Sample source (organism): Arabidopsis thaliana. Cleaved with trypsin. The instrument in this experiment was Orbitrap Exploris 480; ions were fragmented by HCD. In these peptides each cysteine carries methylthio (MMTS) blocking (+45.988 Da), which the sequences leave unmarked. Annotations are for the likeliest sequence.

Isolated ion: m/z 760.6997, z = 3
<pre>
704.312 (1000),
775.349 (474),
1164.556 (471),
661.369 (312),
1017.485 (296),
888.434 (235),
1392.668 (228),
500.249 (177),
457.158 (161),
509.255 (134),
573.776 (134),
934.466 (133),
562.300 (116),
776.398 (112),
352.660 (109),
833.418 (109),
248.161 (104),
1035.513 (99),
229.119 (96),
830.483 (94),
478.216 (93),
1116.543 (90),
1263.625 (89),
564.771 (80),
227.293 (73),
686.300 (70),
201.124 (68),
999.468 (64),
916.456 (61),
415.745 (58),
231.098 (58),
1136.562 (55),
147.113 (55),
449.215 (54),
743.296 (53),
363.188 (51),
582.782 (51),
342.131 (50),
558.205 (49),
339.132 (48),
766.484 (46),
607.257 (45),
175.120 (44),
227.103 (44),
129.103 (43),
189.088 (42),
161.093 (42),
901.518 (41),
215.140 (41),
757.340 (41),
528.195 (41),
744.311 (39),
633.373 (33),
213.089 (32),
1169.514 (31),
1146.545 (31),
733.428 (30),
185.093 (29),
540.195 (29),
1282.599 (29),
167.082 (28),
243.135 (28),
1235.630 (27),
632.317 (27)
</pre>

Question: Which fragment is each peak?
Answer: y1-H2O (129.103), y1 (147.113), int EV-CO (201.124), int EI-CO (215.140), int PE (227.103), int EV (229.119), y4-NH3²⁺ (231.098), int EI (243.135), y2 (248.161), int PED (342.131), y6²⁺ (352.660), y3 (363.188), b3 (449.215), int PEDD (457.158), y4 (478.216), b9-H2O²⁺ (509.255), int PEDDT (558.205), b4 (562.300), b10-H2O²⁺ (573.776), b10²⁺ (582.782), y5 (607.257), b11²⁺ (632.317), a5 (633.373), b5 (661.369), y6-H2O (686.300), y6 (704.312), y7-H2O (757.340), y7 (775.349), b6 (776.398), b7 (833.418), y8 (888.434), y17²⁺ (916.456), b8 (934.466), y9-H2O (999.468), y9 (1017.485), b9 (1035.513), y10 (1116.543), a10 (1136.562), b10-H2O (1146.545), b10 (1164.556), a11 (1235.630), b11 (1263.625), b12 (1392.668)

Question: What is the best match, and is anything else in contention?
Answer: RYEIVN[Deamidated]GTTEVELAPEDDTK [confident]

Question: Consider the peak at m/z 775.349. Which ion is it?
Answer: The identity of the m/z 775.349 peak is y7: the last 7 residues (APEDDTK), charge 1+.